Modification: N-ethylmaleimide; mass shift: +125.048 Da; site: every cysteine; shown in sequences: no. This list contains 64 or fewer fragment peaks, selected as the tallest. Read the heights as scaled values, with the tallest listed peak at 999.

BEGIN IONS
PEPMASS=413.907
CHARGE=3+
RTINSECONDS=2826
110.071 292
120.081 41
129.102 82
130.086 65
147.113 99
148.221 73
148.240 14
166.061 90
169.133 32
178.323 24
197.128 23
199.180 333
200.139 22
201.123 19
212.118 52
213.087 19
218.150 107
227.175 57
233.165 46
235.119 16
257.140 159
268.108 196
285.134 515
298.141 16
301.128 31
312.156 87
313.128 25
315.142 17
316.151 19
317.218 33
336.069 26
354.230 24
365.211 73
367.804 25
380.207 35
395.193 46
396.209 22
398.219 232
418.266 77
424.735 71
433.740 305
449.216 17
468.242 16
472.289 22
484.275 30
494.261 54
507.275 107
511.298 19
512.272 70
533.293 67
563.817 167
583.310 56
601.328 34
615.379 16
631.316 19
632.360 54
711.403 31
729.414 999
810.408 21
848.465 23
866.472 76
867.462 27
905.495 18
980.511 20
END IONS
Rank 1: IIFHPVDTVAK (confidence 0.99)
PTMs: none | Chemical formula: C59H94N14O15 | Theoretical neutral mass: 1238.7023 Da | Explained intensity: 81% | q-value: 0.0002 | Residues whose order the peaks leave open: none
Marked peaks: imm. H = 110.071; imm. F = 120.081; y1-18 = 129.102; y1-17 = 130.086; y1 = 147.113; int(PV-28) = 169.133; int(PV) = 197.128; a2 = 199.180; y2-18 = 200.139; y2-17 = 201.123; y2 = 218.150; b2 = 227.175; int(HP) = 235.119; int(FH-28) = 257.140; int(FH) = 285.134; int(VDT-18) = 298.141; int(PVD) = 312.156; int(VDT) = 316.151; y3 = 317.218; y7(2+) = 365.211; int(IFH) = 398.219; y4 = 418.266; y8-18(2+) = 424.735; y8(2+) = 433.740; int(HPVD) = 449.216; y9(2+) = 507.275; b4 = 511.298; int(PVDTV) = 512.272; y5 = 533.293; y10(2+) = 563.817; int(PVDTVA) = 583.310; y6 = 632.360; y7-18 = 711.403; y7 = 729.414; y8-18 = 848.465; y8 = 866.472; b8-18 = 905.495

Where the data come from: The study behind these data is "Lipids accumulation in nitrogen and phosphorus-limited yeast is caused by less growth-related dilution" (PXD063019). The study covers Yarrowia lipolytica and Rhodotorula toruloides. Sample details: strain: IFO0880; material: cells; method: label-free data-dependent acquisition, Orbitrap Fusion Lumos. Protease used: trypsin. How were the ions fragmented? By HCD.